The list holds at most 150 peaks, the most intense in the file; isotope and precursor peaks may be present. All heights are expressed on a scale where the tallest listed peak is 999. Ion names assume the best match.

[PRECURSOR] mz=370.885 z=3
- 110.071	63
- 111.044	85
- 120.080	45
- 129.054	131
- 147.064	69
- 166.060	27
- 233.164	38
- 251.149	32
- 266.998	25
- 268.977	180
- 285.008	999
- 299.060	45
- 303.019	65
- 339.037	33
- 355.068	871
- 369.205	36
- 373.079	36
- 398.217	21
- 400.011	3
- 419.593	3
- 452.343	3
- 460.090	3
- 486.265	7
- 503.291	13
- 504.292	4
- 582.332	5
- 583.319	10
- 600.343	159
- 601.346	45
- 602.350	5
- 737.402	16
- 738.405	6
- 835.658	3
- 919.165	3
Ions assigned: 503.291 y_4, 600.343 y_5, 737.402 y_6, 369.205 y_6^2+, 486.265 y_4-NH3, 582.332 y_5-H2O, 583.319 y_5-NH3, 233.164 a_2, 110.071 imm H, 120.080 imm F, 504.292 y_4 iso1, 601.346 y_5 iso1, 602.350 y_5 iso2, 738.405 y_6 iso1
Peptide candidates: {"LFIHPNTLR": "90%"}
Modifications: none
Elemental formula: C52H83N15O12
Intensity explained: 15%
Bonds covered: 3 of 8
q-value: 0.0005
Neutral mass: 1109.633 Da
Order not shown by the fragments: L1-I3, N6-R9

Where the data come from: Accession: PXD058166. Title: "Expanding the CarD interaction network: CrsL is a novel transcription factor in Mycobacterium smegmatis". Material from Mycolicibacterium smegmatis was analysed. Recorded for this sample: material: cells; genotype: CarD-FLAG; treatment: anhydrotetracycline induction; dose: 1 ng/mL anhydrotetracycline; time: stationary phase (24 h); medium: Middlebrook 7H9 with 0.2% glycerol and 0.05% Tween 80; extract: anti-FLAG immunoprecipitation eluate. The proteins had been digested by trypsin. The measurements used Orbitrap Fusion Lumos as the mass spectrometer and HCD for fragmentation.